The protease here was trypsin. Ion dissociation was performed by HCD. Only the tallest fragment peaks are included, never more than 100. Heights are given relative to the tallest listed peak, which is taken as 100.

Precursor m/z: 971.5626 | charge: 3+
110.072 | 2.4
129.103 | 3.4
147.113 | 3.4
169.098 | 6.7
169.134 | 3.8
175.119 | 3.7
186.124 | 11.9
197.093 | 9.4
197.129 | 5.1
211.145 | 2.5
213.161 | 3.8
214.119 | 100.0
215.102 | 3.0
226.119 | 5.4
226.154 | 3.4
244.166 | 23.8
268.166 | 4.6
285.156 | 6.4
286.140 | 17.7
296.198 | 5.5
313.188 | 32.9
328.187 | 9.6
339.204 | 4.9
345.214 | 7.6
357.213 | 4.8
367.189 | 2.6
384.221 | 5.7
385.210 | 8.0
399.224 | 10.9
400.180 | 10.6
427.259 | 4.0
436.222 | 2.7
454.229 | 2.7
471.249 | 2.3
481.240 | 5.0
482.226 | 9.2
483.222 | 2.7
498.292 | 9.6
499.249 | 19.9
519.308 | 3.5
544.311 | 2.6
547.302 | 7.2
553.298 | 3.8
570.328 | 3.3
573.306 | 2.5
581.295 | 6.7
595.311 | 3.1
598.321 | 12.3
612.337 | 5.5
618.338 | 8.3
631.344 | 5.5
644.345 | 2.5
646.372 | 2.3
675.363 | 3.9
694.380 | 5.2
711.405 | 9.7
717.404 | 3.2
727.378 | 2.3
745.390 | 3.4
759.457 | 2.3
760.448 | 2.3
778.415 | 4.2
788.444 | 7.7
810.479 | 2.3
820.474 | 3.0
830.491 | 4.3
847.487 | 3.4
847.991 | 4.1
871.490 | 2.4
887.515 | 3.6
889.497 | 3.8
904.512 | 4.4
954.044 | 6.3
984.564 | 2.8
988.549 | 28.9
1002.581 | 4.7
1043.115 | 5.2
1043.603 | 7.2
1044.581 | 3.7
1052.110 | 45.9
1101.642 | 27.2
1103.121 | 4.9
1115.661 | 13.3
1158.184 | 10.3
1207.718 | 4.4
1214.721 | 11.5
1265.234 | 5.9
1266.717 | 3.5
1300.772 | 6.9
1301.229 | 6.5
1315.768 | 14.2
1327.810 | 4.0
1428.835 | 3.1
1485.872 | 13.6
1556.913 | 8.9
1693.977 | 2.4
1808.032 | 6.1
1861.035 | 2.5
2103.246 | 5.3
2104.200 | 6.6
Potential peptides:
1) VNVADVIVPVVGGHAGITILPLFSQATPK (prob. 0.99)
Modified residues: none
Formula: C135H222N34O37
Calculated monoisotopic mass: 2911.6535 Da
Error: +4.3 ppm
Share of listed intensity explained: 75%
Bond coverage: 22 of 28
Observed mass: 2911.666 Da
Order taken from the database: V1-N2, P9-V10, G16-I17, P21-L22, Q25-A26
Identified fragments: {"imm(H)": 110.072, "y1-H2O": 129.103, "y1": 147.113, "int(VP-CO)": 169.134, "a2": 186.124, "b2-NH3": 197.093, "int(VP)": 197.129, "int(LP)": 211.145, "int(VI)": 213.161, "b2": 214.119, "int(DV)": 215.102, "y2-H2O": 226.154, "y2": 244.166, "int(NVA)": 285.156, "int(VAD)": 286.140, "int(VPV)": 296.198, "b3": 313.188, "y3-NH3": 328.187, "y3": 345.214, "b4": 384.221, "int(VADV)": 385.210, "y4-NH3": 399.224, "int(DVIV)": 427.259, "b5-H2O": 481.240, "b5-NH3": 482.226, "b5": 499.249, "y5": 544.311, "int(PVVGGH)": 547.302, "a6": 570.328, "int(PLFSQ)": 573.306, "b6-NH3": 581.295, "b6": 598.321, "y6": 631.344, "int(PLFSQA)": 644.345, "b7-NH3": 694.380, "b7": 711.405, "y7": 778.415, "b8": 810.479, "y16^2+": 847.487, "y16^2+ iso1": 847.991, "y18^2+": 904.512, "y19^2+": 954.044, "y9": 988.549, "b21-H2O^2+": 1002.581, "y21-NH3^2+": 1043.603, "y21^2+": 1052.110, "y10": 1101.642, "y23^2+": 1158.184, "y24^2+": 1207.718, "y11": 1214.721, "y25^2+": 1265.234, "y12": 1315.768, "y14": 1485.872, "y15": 1556.913, "y16": 1693.977, "y18": 1808.032}